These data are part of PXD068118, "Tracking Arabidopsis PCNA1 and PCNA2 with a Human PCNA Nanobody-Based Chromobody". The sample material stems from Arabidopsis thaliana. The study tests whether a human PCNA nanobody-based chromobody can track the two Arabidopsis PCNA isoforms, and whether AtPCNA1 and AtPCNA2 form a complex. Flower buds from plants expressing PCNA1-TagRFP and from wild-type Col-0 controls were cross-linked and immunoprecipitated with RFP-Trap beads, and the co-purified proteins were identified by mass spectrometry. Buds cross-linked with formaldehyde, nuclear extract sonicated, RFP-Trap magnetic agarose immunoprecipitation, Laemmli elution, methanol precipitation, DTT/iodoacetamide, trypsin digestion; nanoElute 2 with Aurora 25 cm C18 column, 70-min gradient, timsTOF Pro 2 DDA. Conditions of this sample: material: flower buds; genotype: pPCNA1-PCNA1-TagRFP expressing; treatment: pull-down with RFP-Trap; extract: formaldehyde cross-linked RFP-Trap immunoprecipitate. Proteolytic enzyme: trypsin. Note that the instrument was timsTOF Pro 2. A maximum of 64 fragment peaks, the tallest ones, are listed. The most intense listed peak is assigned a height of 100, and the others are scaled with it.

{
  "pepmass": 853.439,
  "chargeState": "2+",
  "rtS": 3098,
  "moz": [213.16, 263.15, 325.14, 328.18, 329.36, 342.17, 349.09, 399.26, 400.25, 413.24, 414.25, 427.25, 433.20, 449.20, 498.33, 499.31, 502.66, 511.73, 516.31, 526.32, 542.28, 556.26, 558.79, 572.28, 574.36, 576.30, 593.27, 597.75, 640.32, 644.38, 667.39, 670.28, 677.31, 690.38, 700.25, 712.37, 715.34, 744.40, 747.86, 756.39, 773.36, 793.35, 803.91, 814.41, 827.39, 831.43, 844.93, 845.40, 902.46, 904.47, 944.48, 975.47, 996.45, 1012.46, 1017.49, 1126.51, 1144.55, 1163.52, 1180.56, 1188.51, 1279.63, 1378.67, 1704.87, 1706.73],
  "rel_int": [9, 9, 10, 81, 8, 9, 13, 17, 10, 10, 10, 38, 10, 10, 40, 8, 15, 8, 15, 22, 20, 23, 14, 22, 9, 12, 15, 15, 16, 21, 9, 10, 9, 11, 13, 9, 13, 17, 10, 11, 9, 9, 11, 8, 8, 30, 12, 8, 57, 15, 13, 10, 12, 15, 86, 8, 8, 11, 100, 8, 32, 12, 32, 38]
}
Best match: VLDVVYN(+0.98)ASNNELVR
Confidence: 99%
Mods: deamidation on N7
Molecular formula: C74H120N20O26
Calculated mass: 1704.8683 Da
Cleavages seen: 10 of 14
From protein: Small ribosomal subunit protein eS8z (RPS8A, Q93VG5)
Position in protein: 79-93
Peak annotations: 516.31 y4, 744.40 y6, 831.43 y7, 902.46 y8, 1017.49 y9, 1180.56 y10, 1279.63 y11, 640.32 y11^2, 1378.67 y12, 803.91 y14^2, 213.16 b2, 328.18 b3, 427.25 b4, 526.32 b5, 814.41 y7-NH3, 1163.52 y10-NH3, 944.48 b9-H2O, 399.26 a4, 498.33 a5, 844.93 precursor-NH3^2